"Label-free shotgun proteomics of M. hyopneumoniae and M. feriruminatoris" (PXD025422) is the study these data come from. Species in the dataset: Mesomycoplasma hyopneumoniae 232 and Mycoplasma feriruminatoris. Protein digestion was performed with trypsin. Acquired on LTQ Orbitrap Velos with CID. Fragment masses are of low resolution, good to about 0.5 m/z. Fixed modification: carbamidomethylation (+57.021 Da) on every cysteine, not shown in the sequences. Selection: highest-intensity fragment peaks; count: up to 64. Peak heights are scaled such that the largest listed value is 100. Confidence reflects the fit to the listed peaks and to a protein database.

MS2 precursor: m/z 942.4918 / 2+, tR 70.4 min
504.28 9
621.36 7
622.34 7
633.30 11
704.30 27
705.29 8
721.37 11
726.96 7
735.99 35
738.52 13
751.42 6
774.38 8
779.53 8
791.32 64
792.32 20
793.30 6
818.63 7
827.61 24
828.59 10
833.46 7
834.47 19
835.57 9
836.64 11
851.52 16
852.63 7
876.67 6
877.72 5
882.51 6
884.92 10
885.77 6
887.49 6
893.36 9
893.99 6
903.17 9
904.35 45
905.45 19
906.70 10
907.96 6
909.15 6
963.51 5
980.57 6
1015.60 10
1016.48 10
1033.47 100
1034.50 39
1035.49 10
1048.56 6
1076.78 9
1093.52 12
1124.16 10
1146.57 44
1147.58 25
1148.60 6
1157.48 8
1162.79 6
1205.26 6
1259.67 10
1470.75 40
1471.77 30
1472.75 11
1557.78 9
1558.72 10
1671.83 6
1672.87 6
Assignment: IVNSPNLIELSAENNEK
Assignment confidence: very high, 99%
Modifications: none
Calculated mass: 1882.9636 Da
Intensity explained: 80%
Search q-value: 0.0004
Source protein: Lipoprotein (mhp695, Q5ZZL3)
Protein positions: 56-72
Species: Mesomycoplasma hyopneumoniae
Precursor neutral mass: 1882.969 Da
Stretches of unproven order: I1-V2, P5-N6, N14-K17
Peaks accounted for: 504.28 y4+ | 621.36 y11-H2O++ | 633.30 y5+ | 704.30 y6+ | 705.29 y6+ isotope | 721.37 b7-NH3+ | 726.96 y13-H2O++ | 735.99 y13++ | 738.52 b7+ | 774.38 y7-NH3+ | 779.53 y14++ | 791.32 y7+ | 792.32 y7+ isotope | 827.61 y15-H2O++ | 833.46 b8-H2O+ | 834.47 b8-NH3+ | 835.57 b8-NH3+ isotope | 836.64 y15++ | 851.52 b8+ | 852.63 b8+ isotope | 887.49 y8-NH3+ | 904.35 y8+ | 905.45 y8+ isotope | 963.51 b9-NH3+ | 980.57 b9+ | 1016.48 y9-NH3+ | 1033.47 y9+ | 1034.50 y9+ isotope | 1093.52 b10+ | 1146.57 y10+ | 1147.58 y10+ isotope | 1162.79 b11-H2O+ | 1259.67 y11+ | 1470.75 y13+ | 1471.77 y13+ isotope | 1557.78 y14+ | 1558.72 y14+ isotope | 1671.83 y15+ | 1672.87 y15+ isotope